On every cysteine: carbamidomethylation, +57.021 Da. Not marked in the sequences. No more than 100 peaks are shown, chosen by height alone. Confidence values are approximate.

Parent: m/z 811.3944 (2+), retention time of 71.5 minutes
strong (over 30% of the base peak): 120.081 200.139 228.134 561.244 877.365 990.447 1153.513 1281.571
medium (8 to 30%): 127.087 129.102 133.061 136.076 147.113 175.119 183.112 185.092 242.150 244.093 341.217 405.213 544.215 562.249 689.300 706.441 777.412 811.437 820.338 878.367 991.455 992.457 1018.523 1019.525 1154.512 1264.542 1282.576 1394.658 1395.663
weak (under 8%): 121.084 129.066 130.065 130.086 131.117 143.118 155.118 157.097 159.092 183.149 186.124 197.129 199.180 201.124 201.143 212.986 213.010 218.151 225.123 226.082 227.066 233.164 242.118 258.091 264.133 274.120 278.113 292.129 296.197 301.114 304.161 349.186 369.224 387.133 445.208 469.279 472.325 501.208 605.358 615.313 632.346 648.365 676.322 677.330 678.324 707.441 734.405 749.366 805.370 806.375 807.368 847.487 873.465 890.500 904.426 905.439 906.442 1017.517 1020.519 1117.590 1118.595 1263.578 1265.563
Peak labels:
y1 +R 175.12
y2 +E 304.16
y4 +PC 561.24
y5 +Q 689.30
y6 +M 820.34
y7 +G 877.37
y8 +L 990.45
y9 +Y 1153.51
y10 +Q 1281.57
y11 +I 1394.66
b2 +NI 228.13
b3 +I 341.22
b4 +Q 469.28
b5 +Y 632.35
y4-NH3 544.22
y10-H2O 1263.58
y10-NH3 1264.54
b5-NH3 615.31
a2 200.14
internal IQ 242.15
internal PC 258.09
internal QY-CO 264.13
internal QY 292.13
internal PCE 387.13
internal IQY 405.21
imm Y 136.08
a2 iso1 201.14
y4 iso1 562.25
y7 iso1 878.37
y8 iso1 991.46
y8 iso2 992.46
y9 iso1 1154.51
y10 iso1 1282.58
y11 iso1 1395.66
Ranked matches:
  NIIQYLGMQPCER 99%
Calculated mass: 1620.7752 Da
Intensity explained: 66%
Taxon: Dreissena polymorpha
Residues whose order the peaks leave open: N1-I2, P10-C11

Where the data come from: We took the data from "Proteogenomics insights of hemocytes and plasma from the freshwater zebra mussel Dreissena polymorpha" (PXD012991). Taxonomy: Dreissena polymorpha. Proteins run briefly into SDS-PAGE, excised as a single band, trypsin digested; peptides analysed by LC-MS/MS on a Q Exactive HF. The digesting enzyme was trypsin.